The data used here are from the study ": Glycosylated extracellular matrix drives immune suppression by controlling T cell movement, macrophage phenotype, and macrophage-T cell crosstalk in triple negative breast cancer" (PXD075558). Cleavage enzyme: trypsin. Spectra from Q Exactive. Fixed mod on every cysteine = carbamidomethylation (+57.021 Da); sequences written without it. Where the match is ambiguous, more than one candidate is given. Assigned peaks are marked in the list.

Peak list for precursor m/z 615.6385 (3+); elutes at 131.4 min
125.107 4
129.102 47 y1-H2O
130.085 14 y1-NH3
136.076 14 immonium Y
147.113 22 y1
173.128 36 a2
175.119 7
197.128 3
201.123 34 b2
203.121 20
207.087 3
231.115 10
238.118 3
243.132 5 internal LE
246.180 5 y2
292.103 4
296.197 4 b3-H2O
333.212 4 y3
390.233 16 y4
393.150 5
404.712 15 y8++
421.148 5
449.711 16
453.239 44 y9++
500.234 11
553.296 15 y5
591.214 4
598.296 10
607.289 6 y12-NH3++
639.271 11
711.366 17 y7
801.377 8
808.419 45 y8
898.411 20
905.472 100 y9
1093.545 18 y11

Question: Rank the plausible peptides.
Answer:
* LSLEGDHSTPPSAYGSVK (prob. 0.99)